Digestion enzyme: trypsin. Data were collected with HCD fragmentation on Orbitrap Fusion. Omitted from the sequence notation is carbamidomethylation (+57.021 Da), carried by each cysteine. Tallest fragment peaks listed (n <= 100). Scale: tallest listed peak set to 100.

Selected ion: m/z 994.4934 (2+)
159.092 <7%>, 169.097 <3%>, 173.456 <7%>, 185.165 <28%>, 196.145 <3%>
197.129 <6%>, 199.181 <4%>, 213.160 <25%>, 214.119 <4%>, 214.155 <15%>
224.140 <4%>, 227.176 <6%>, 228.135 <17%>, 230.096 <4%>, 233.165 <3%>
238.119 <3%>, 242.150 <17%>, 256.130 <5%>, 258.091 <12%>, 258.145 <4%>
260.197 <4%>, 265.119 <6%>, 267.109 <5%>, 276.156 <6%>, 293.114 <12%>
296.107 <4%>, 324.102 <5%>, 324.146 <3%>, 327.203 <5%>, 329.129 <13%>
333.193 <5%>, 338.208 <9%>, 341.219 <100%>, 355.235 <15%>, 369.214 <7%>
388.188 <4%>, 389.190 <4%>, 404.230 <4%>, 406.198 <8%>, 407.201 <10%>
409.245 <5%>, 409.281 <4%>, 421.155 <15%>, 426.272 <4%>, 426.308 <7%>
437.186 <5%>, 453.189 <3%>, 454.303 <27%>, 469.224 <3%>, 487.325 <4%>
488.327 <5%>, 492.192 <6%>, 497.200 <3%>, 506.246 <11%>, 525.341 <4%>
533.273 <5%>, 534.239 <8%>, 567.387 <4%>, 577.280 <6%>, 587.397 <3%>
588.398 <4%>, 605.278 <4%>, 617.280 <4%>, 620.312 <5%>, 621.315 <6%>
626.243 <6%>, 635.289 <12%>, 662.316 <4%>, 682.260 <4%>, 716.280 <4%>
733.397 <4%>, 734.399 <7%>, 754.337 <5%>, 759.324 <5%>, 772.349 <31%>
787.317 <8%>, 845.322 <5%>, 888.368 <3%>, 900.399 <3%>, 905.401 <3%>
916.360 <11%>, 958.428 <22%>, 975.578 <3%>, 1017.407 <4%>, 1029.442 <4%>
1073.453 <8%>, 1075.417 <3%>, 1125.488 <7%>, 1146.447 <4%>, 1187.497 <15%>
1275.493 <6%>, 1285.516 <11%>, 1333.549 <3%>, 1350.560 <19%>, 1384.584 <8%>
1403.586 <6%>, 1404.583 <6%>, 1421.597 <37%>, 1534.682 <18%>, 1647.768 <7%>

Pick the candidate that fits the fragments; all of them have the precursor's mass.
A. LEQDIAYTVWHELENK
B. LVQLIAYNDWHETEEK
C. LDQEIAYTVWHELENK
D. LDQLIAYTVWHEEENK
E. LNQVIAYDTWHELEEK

LVQLIAYNDWHETEEK (B). Ion matches (b and y): 0 for A, 15 for B, 0 for C, 0 for D and 2 for E.

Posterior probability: 99%
Assignments: 159.09 is imm(W); 185.17 is a2; 199.18 is LI-CO internal; 213.16 is b2; 214.16 is QL-CO internal; 227.18 is LI internal; 228.14 is VQ internal; 242.15 is QL internal; 258.15 is y2-H2O; 267.11 is HE internal; 276.16 is y2; 324.15 is WH internal; 341.22 is b3; 355.24 is QLI internal; 426.27 is QLIA internal; 426.31 is a4; 453.19 is WHE internal; 454.30 is b4; 497.20 is HETE internal; 506.25 is y4; 567.39 is b5; 617.28 is y5-H2O; 635.29 is y5; 754.34 is y6-H2O; 772.35 is y6; 958.43 is y7; 1073.45 is y8; 1187.50 is y9; 1350.56 is y10; 1403.59 is y11-H2O; 1404.58 is y11-NH3; 1421.60 is y11; 1534.68 is y12; 1647.77 is y13
Probable second peptide in the scan: APCYLVCGYNEEEAWK, charge 2, m/z 994.93; its peaks: 169.10 is b2; 329.13 is b3; 333.19 is y2; 404.23 is y3; 492.19 is b4; 533.27 is y4; 605.28 is b5; 662.32 is y5; 905.40 is y7; 1125.49 is y9; 1285.52 is y10; 1384.58 is y11